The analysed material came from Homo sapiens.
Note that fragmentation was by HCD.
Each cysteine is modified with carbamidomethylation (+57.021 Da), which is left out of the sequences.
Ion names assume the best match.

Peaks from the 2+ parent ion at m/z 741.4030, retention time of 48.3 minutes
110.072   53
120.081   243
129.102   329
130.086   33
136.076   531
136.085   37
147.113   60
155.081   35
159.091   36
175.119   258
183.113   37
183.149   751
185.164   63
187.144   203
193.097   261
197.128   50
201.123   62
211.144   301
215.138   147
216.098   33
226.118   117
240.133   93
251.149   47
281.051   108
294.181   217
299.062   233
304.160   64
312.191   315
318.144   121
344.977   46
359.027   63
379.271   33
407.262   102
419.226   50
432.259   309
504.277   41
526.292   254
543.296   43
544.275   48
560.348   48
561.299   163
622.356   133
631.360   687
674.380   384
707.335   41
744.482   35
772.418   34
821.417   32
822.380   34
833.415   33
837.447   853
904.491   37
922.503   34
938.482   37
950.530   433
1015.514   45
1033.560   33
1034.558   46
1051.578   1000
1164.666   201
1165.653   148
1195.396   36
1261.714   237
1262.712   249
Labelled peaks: 1051.578 y8 | 837.447 y6 | 183.149 internal-PI-CO | 631.360 y10²⁺ | 136.076 imm. Y | 950.530 y7 | 674.380 y5 | 312.191 internal-PIT | 432.259 y3 | 211.144 internal-PI | 193.097 a2 | 175.119 y1 | 526.292 y8²⁺ | 1262.712 y10+i | 1261.714 y10 | 294.181 internal-PIT-H2O | 187.144 internal-IT-CO | 1164.666 y9 | 561.299 y4 | 215.138 internal-IT | 622.356 y10-H2O²⁺ | 318.144 b3 | 304.160 y2 | 197.128 internal-IT-H2O | 419.226 y6²⁺ | 544.275 y4-NH3 | 1034.558 y8-NH3 | 1033.560 y8-H2O
Plausible peptides:
1) GYPITLYLEKER (prob. 0.99)
Chemical formula: C69H108N16O20; Precursor error: -0.8 ppm; Precursor neutral mass: 1480.791 Da; Residues whose order the peaks leave open: G1-Y2